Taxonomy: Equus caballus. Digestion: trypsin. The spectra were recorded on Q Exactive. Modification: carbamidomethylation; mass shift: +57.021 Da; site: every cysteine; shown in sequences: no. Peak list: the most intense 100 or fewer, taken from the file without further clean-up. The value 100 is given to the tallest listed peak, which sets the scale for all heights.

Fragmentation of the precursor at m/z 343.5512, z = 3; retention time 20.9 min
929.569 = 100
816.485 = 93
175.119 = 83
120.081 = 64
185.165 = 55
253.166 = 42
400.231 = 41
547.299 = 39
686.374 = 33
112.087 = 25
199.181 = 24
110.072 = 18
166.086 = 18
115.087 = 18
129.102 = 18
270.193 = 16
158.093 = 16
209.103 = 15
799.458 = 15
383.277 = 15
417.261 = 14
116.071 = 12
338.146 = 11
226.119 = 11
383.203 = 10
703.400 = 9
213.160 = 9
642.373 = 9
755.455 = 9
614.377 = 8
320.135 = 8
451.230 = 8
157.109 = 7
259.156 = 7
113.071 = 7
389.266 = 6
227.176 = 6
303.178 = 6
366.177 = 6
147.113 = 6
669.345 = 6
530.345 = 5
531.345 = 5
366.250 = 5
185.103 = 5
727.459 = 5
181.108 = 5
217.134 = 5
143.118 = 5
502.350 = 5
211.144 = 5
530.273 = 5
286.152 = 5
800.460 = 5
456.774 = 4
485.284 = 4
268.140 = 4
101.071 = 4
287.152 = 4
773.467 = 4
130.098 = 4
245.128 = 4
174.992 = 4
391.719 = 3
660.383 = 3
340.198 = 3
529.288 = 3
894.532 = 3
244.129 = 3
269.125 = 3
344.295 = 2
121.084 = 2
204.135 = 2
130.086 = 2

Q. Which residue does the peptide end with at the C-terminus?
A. Arginine, written R.

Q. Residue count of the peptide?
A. The peptide is 8 residues long.

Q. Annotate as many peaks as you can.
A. 175.119 is y1, 303.178 is y2, 400.231 is y3, 547.299 is y4, 703.400 is y5, 816.485 is y6, 929.569 is y7, 213.160 is b2, 157.109 is y1-H2O, 158.093 is y1-NH3, 286.152 is y2-NH3, 383.203 is y3-NH3, 529.288 is y4-H2O, 530.273 is y4-NH3, 686.374 is y5-NH3, 799.458 is y6-NH3, 456.774 is y7-NH3²⁺, 185.165 is a2, 199.181 is int. LL-CO, 217.134 is int. FP-CO, 226.119 is int. PQ, 227.176 is int. LL, 245.128 is int. FP, 270.193 is int. LR, 383.277 is int. LLR, 417.261 is int. LRF, 530.345 is int. LLRF, 101.071 is immonium Q, 112.087 is immonium R-NH3, 120.081 is immonium F, 121.084 is immonium F M+1, 800.460 is y6-NH3 M+1

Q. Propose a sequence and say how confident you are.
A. VLLRFPQR - very strong, 99%

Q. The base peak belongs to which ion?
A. It is y7 at m/z 929.569: the last 7 residues (LLRFPQR), charge 1+.

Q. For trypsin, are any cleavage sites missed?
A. 1, C-terminal to R4.